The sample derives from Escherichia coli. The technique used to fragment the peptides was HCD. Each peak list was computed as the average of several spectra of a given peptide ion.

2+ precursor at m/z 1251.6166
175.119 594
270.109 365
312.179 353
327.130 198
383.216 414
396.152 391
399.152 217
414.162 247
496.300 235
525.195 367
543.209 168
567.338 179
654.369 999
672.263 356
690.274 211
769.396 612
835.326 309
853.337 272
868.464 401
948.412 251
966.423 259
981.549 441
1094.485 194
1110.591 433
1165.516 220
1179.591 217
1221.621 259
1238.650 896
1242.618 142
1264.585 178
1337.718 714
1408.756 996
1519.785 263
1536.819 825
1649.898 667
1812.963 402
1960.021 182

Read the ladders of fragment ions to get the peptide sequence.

The neutral mass calculated from the precursor m/z 1251.6166 and charge 2+ is 2501.219 Da.

We read the y series from the C-terminus, starting from water plus a proton (19.018):
y1 175.119: +156.101 = R
y2 312.179: +137.060 = H
y3 383.216: +71.037 = A
y4 496.300: +113.084 = L/I
y5 567.338: +71.038 = A
y6 654.369: +87.031 = S
y7 769.396: +115.027 = D
y8 868.464: +99.068 = V
y9 981.549: +113.085 = L/I
y10 1110.591: +129.042 = E
y11 1238.650: +128.059 = Q
y12 1337.718: +99.068 = V
y13 1408.756: +71.038 = A
y14 1536.819: +128.063 = Q
y15 1649.898: +113.079 = L/I
y16 1812.963: +163.065 = Y
y17 1960.021: +147.058 = F
From the last y ion to the intact peptide (MH+): 542.20 = a stretch of undetermined residues

From a start of one proton (1.007), the b ions read from the N-terminal end:
b ion 414.162: +413.155 = a stretch of undetermined residues
b ion 543.209: +129.047 = E
b ion 690.274: +147.065 = F
b ion 853.337: +163.063 = Y
b ion 966.423: +113.086 = L/I
b ion 1094.485: +128.062 = Q
b ion 1165.516: +71.031 = A
b ion 1264.585: +99.069 = V

Sequence with mass gaps: <413.155>EFYLQAVQELVDSALAHR. Read L as L or I.

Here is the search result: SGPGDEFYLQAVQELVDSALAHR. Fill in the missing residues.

Gap 413.155 -> SGPGD (413.155)
Calculated mass 2501.219 Da; observed 2501.219 Da.

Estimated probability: 99%
What each peak is: 175.119 [y1]; 312.179 [y2]; 383.216 [y3]; 496.300 [y4]; 567.338 [y5]; 654.369 [y6]; 769.396 [y7]; 868.464 [y8]; 981.549 [y9]; 1110.591 [y10]; 1238.650 [y11]; 1337.718 [y12]; 1408.756 [y13]; 1536.819 [y14]; 1649.898 [y15]; 1812.963 [y16]; 1960.021 [y17]; 1179.591 [y21(2+)]; 414.162 [b5]; 543.209 [b6]; 690.274 [b7]; 853.337 [b8]; 966.423 [b9]; 1094.485 [b10]; 1165.516 [b11]; 1264.585 [b12]; 1221.621 [y11-NH3]; 1519.785 [y14-NH3]; 396.152 [b5-H2O]; 525.195 [b6-H2O]; 672.263 [b7-H2O]; 835.326 [b8-H2O]; 948.412 [b9-H2O]; 1242.618 [p-H2O(2+)]; 270.109 [internal PGD]; 327.130 [internal GPGD]; 399.152 [internal PGDE]